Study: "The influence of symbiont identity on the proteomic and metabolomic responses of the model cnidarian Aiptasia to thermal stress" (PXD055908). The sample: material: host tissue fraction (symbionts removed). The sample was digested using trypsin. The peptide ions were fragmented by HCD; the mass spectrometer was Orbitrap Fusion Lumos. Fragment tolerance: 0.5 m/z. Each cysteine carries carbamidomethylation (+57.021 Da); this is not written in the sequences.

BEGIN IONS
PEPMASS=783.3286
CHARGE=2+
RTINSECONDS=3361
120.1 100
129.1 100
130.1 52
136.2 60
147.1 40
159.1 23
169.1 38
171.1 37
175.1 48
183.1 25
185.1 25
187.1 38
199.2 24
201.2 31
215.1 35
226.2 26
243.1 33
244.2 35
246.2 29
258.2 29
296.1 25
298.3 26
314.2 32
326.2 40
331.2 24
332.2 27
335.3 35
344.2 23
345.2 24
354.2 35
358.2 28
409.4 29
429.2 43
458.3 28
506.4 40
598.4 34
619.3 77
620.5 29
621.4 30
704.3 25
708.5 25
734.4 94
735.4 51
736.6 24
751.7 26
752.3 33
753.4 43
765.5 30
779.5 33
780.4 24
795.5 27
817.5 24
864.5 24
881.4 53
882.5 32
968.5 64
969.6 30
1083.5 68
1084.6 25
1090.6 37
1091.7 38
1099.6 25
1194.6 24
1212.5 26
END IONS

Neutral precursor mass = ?
Multiplying (m/z − 1.00728) by 2 gives a neutral mass of 1564.643 Da.

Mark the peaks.
120.1	immonium F
734.4	y6
619.3	y5
1083.5	y9
968.5	y8
881.4	y7
735.4	y6 13C
175.1	y1
326.2	a3
354.2	b3
335.3	y2
598.4	b5
882.5	y7 13C
969.6	y8 13C
620.5	y5 13C
1212.5	y10
1084.6	y9 13C
864.5	y7-NH3
1194.6	y10-H2O

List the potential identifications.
{"(-17.03)-QEIEDSFDGNICR": 0.99}

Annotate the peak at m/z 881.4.
m/z: 881.4 | Ion: y7 | Description: the last 7 residues (FDGNICR), charge 1+

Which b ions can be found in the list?
b3 and b5.

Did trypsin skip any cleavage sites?
There are none.

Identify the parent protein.
FAD-binding PCMH-type domain-containing protein (A0A913YFG6), residues 145 to 157.